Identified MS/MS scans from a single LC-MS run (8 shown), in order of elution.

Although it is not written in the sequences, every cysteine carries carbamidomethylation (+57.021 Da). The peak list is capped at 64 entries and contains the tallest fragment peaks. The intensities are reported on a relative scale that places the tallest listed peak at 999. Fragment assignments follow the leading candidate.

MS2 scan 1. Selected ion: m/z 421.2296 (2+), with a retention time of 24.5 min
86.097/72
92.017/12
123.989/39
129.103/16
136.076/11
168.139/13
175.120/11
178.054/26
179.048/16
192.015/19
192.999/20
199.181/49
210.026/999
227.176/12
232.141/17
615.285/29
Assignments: y1 = 175.120 | y2 = 232.141 | y6 = 615.285 | b2 = 227.176 | a2 = 199.181 | Imm-L/I = 86.097
First choice: IINGPDGR - strong
Mods: none; Monoisotopic mass: 840.4454 Da; From protein: RRM domain-containing protein (Esi_0012_0180, D8LDM1); Precursor neutral mass: 840.445 Da; Stretches of unproven order: N3-D6

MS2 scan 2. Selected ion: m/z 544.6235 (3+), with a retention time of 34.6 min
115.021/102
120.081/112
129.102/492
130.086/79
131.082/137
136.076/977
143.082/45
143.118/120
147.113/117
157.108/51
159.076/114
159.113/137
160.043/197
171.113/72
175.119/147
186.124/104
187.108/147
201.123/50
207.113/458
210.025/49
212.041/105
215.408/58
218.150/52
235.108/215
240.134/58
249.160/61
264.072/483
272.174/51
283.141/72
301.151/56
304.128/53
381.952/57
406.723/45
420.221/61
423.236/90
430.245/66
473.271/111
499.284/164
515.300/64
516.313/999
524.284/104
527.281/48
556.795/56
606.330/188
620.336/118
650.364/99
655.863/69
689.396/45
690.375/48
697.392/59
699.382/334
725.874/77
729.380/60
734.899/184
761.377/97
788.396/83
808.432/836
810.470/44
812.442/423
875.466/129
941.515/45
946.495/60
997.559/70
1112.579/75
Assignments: y1 = 147.113 | y3 = 430.245 | y6 = 812.442 | y6²⁺ = 406.723 | y8 = 997.559 | y8²⁺ = 499.284 | y9 = 1112.579 | y9²⁺ = 556.795 | y10²⁺ = 606.330 | y11²⁺ = 655.863 | y12²⁺ = 699.382 | y13²⁺ = 734.899 | b2 = 235.108 | y1-H2O = 129.102 | y1-NH3 = 130.086 | y12-H2O²⁺ = 690.375 | b3-H2O = 304.128 | a2 = 207.113 | internal DGK = 301.151 | Imm-Y = 136.076
First choice: YASVVDGKPERPWK - very strong
Mods: none; Monoisotopic mass: 1630.8467 Da; From protein: Corrinoid adenosyltransferase MMAB (Esi_0186_0010, D8LH13); Precursor neutral mass: 1630.849 Da; Stretches of unproven order: G7-K8, P9-R11, P12-W13

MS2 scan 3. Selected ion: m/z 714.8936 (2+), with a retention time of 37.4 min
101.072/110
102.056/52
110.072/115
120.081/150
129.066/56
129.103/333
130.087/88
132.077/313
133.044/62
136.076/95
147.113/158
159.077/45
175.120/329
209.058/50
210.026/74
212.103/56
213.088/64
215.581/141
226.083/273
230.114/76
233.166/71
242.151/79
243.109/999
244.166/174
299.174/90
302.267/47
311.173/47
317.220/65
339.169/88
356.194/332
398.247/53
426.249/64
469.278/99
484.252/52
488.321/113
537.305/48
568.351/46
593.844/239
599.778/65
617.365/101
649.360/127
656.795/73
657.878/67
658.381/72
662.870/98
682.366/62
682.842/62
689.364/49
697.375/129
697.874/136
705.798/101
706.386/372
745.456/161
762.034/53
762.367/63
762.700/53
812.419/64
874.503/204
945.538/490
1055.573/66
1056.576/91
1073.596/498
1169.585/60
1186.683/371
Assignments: y1 = 175.120 | y4 = 488.321 | y5 = 617.365 | y6 = 745.456 | y7 = 874.503 | y8 = 945.538 | y9 = 1073.596 | y9²⁺ = 537.305 | y10 = 1186.683 | y10²⁺ = 593.844 | y11²⁺ = 657.878 | b2 = 243.109 | b3 = 356.194 | b4 = 484.252 | y9-NH3 = 1056.576 | y11-NH3²⁺ = 649.360 | b2-NH3 = 226.083 | b3-NH3 = 339.169 | prec-NH3²⁺ = 706.386 | internal QL = 242.151 | Imm-Q = 101.072 | Imm-E = 102.056 | y11²⁺ isotope = 658.381
First choice: NQLQAEKESLLR - very strong
Mods: none; Monoisotopic mass: 1427.7732 Da; From protein: Uncharacterized protein (Esi_0008_0044, D7G6V9); Precursor neutral mass: 1427.773 Da; Stretches of unproven order: S9-L11

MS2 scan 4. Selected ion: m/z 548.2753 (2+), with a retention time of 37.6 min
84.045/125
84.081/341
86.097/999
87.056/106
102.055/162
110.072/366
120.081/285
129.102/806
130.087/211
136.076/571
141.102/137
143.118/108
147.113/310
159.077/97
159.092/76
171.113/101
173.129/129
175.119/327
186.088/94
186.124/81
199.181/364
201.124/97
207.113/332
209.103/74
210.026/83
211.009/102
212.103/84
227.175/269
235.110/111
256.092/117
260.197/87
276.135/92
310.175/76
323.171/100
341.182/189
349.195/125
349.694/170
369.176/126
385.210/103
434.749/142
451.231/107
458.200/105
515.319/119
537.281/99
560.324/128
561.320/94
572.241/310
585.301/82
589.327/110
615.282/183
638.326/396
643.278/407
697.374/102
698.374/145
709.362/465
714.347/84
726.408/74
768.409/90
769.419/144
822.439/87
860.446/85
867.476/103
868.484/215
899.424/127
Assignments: y1 = 175.119 | y4 = 537.281 | y5 = 638.326 | y6 = 709.362 | y7 = 822.439 | b3-H2O = 256.092 | b4-H2O = 369.176 | a1 = 102.055 | a2 = 159.077 | Imm-E-H2O = 84.045 | Imm-L/I = 86.097 | Imm-N = 87.056 | Imm-F = 120.081
First choice: EGSLATNTFR - very strong
Mods: none; Monoisotopic mass: 1094.5356 Da; From protein: Rab32L, RAB family GTPase (Rab32L, D7FK72); Precursor neutral mass: 1094.536 Da; Stretches of unproven order: E1-S3, N7-F9

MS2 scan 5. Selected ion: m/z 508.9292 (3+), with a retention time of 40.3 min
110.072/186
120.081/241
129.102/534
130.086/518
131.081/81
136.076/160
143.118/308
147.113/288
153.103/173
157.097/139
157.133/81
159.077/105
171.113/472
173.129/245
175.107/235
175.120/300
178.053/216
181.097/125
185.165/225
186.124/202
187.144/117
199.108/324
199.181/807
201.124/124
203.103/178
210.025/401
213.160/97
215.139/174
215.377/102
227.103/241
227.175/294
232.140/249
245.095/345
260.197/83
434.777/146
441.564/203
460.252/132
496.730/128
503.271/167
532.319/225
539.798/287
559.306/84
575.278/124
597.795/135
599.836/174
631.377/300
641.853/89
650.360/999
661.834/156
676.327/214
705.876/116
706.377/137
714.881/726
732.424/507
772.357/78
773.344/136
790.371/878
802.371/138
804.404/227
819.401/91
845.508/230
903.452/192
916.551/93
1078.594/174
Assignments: y1 = 147.113 | y2 = 260.197 | y10 = 1078.594 | y10²⁺ = 539.798 | y12³⁺ = 441.564 | b2 = 203.103 | y1-H2O = 129.102 | y1-NH3 = 130.086 | a2 = 175.107 | Imm-H = 110.072
First choice: TTPM[Oxidation]PAEHIEAAIK - strong
Mods: oxidation on M4; Monoisotopic mass: 1523.7654 Da; From protein: SAP domain-containing protein (Esi_0003_0021, D7FVT9); Precursor neutral mass: 1523.766 Da; Stretches of unproven order: P3-M4, P5-A12
Probable co-eluting peptide: VAITVTAAAAK [z=2] - b2 = 171.113 | y7 = 631.377 | y8 = 732.424 | y9 = 845.508 | y10 = 916.551

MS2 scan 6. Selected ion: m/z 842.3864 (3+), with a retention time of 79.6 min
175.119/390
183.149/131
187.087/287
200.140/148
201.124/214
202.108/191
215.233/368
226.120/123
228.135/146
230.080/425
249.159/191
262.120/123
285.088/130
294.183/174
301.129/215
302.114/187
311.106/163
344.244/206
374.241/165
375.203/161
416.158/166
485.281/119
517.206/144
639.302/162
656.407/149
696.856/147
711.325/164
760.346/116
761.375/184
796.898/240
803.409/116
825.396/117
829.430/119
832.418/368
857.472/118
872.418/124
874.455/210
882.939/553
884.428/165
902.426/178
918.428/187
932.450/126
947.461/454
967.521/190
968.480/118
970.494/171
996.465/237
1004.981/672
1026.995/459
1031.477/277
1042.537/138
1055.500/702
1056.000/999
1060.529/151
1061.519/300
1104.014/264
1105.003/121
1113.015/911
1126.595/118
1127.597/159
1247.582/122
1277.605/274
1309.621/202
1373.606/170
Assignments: y4 = 374.241 | y13²⁺ = 696.856 | y14²⁺ = 761.375 | y15²⁺ = 796.898 | y16²⁺ = 832.418 | y17²⁺ = 882.939 | y18²⁺ = 947.461 | y19²⁺ = 1004.981 | y20²⁺ = 1055.500 | y21²⁺ = 1113.015 | b3 = 301.129 | b4 = 416.158 | b5 = 517.206 | y19-NH3²⁺ = 996.465 | y21-H2O²⁺ = 1104.014 | internal AGV = 228.135 | y20²⁺ isotope = 1056.000
First choice: GGWDTDETAAEAAVREAYEEAGVK - strong
Mods: none; Monoisotopic mass: 2524.1354 Da; From protein: Nudix hydrolase domain-containing protein (Esi_0053_0078, D8LPS9); Precursor neutral mass: 2524.137 Da; Stretches of unproven order: G1-W3, A12-E20, A21-K24

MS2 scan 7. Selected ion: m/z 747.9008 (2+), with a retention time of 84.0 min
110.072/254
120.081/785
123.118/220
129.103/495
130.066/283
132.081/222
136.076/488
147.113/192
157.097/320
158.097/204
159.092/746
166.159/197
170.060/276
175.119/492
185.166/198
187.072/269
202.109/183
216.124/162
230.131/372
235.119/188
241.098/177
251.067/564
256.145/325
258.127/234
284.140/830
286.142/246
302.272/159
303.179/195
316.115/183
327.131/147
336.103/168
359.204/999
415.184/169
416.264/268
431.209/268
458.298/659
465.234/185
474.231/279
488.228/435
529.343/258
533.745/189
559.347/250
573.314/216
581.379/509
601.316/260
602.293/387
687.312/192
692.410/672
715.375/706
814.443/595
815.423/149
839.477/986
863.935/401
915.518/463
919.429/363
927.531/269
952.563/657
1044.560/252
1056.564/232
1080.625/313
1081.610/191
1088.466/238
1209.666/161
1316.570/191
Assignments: y1 = 175.119 | y2 = 303.179 | y3 = 416.264 | y4 = 529.343 | y5 = 692.410 | y6 = 839.477 | y7 = 952.563 | y8 = 1080.625 | y9 = 1209.666 | b2 = 157.097 | b3 = 286.142 | b4 = 415.184 | a2 = 129.103 | internal GEE = 316.115 | Imm-F = 120.081 | Imm-Y = 136.076
First choice: VGEEQLFYLLQR - very strong
Mods: none; Monoisotopic mass: 1493.7878 Da; From protein: Uncharacterized protein ycf24 (ycf24, D1J706); Precursor neutral mass: 1493.787 Da; Stretches of unproven order: V1-G2
Probable co-eluting peptide: WAFLPHDFSVEGGELTPTLK [z=3] - y1 = 147.113 | y4 = 458.298 | y5 = 559.347 | y9 = 915.518 | y10 = 1044.560

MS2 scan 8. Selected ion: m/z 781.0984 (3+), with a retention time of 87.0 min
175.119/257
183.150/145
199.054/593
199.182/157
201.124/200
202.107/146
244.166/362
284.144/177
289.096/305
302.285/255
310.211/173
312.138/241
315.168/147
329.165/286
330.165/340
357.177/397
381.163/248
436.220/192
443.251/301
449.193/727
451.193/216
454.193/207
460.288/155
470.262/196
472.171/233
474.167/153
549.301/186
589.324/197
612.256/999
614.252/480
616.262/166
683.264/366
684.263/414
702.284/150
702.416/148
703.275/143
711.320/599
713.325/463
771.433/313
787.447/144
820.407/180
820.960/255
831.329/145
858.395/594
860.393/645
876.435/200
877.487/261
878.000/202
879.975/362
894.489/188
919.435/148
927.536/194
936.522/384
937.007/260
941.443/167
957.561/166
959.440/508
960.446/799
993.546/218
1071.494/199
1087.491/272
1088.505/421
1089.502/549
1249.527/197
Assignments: y5 = 460.288 | y7 = 702.416 | y18²⁺ = 879.975 | y19²⁺ = 936.522 | b3 = 357.177 | b4 = 470.262 | a2 = 201.124
First choice: LDQLIADMAGKDIAALIEAGKGK - strong
Mods: none; Monoisotopic mass: 2340.2723 Da; From protein: 60S acidic ribosomal protein P2 (Esi_0080_0071, D7G7B6); Precursor neutral mass: 2340.273 Da; Stretches of unproven order: L1-Q3, A6-L16, I17-E18, A19-K23

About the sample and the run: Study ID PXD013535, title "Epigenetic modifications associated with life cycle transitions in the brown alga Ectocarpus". Sample origin: Ectocarpus siliculosus. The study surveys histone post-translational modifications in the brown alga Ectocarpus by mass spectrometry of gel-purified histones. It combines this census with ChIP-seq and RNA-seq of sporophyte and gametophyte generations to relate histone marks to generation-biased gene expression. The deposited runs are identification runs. Conditions of this sample: strain: Ec32; material: histones from isolated nuclei; extract: acid-extracted histones, SDS-PAGE gel band, protease digest. enzyme=trypsin. Fragmentation: HCD; instrument: Q Exactive HF-X.